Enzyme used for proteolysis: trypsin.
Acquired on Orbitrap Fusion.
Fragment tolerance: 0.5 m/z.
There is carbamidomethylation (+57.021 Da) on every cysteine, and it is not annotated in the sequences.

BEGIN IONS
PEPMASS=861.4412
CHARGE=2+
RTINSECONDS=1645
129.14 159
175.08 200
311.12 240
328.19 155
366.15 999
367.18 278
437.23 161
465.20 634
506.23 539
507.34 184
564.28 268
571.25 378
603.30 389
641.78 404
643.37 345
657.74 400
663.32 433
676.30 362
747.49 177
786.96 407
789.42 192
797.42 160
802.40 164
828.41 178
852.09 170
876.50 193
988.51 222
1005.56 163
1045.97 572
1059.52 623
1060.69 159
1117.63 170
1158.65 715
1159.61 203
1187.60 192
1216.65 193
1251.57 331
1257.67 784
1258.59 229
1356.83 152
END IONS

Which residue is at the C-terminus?
It is arginine (R).

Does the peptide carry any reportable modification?
Negative.

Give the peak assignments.
175.08 (y1); 366.15 (b3); 367.18 (b3 M+1); 437.23 (a4); 465.20 (b4); 564.28 (b5); 663.32 (b6); 747.49 (y14++); 828.41 (y8); 876.50 (b8-H2O); 988.51 (y9); 1059.52 (y10); 1060.69 (y10 M+1); 1158.65 (y11); 1159.61 (y11 M+1); 1257.67 (y12); 1258.59 (y12 M+1); 1356.83 (y13)

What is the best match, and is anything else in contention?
{"VEHVVVACSAISHASR": "almost certain"}

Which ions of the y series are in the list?
y1, y8, y9, y10, y11, y12, y13 and y14.